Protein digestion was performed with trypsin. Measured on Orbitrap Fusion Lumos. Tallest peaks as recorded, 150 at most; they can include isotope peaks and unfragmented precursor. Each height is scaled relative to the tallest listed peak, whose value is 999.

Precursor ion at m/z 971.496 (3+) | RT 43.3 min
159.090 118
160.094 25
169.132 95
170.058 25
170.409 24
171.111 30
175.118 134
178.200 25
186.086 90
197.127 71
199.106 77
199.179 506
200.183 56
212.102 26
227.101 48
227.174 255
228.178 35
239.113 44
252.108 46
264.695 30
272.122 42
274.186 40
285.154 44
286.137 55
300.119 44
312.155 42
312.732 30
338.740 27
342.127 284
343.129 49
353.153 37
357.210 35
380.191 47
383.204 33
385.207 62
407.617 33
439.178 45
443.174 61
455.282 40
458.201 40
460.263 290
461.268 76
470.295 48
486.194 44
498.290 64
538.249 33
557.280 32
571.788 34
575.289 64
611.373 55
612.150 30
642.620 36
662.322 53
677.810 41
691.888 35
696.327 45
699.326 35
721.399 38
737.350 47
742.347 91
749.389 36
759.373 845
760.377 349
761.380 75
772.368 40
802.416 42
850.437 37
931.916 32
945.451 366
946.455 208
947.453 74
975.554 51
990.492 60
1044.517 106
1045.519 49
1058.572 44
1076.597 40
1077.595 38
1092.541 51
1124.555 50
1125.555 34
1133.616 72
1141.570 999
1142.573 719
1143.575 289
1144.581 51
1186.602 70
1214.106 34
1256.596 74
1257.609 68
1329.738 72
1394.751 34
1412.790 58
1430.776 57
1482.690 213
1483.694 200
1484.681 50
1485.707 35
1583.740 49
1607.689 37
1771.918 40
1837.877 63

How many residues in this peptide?
Number of residues: 26.

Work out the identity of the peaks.
y1 = 175.118; y2 = 274.186; y3 = 460.263; y4 = 575.289; y5 = 662.322; y6 = 759.373; y6++ = 380.191; y7 = 945.451; y8 = 1044.517; y9 = 1141.570; y10 = 1256.596; y12 = 1482.690; y13 = 1583.740; b2 = 227.174; b4 = 455.282; b6 = 611.373; b9 = 975.554; b10 = 1076.597; b11 = 1133.616; b13 = 1329.738; b14 = 1430.776; b17 = 1771.918; y4-H2O = 557.280; y6-NH3 = 742.347; y9-NH3 = 1124.555; b14-H2O = 1412.790; a2 = 199.179; PV-CO internal = 169.132; TP-CO internal = 171.111; PV internal = 197.127; TP internal = 199.106; PE internal = 227.101; HT internal = 239.113; NH internal = 252.108; DGV internal = 272.122; LDG internal = 286.137; PSD internal = 300.119; DPV internal = 312.155; PED internal = 342.127; NHT internal = 353.153; PVW internal = 383.204; LDGV internal = 385.207; PEDP internal = 439.178; TPED internal = 443.174; WPSD internal = 486.194; PEDPV internal = 538.249; W immonium = 159.090; W immonium M+1 = 160.094; a2 M+1 = 200.183; b2 M+1 = 228.178; PED internal M+1 = 343.129; y3 M+1 = 461.268; y6 M+1 = 760.377; y6 M+2 = 761.380; y7 M+1 = 946.455; y7 M+2 = 947.453; y8 M+1 = 1045.519; b10 M+1 = 1077.595; y9-NH3 M+1 = 1125.555; y9 M+1 = 1142.573; y9 M+2 = 1143.575; y9 M+3 = 1144.581; y10 M+1 = 1257.609; y12 M+1 = 1483.694

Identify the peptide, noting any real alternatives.
1) IILDGVINHTGPVTPEDPVWPSDWVR [0.99]

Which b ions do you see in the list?
b2, b4, b6, b9, b10, b11, b13, b14 and b17.

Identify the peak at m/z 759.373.
mz=759.373; ion=y6; description=the last 6 residues (PSDWVR), charge 1+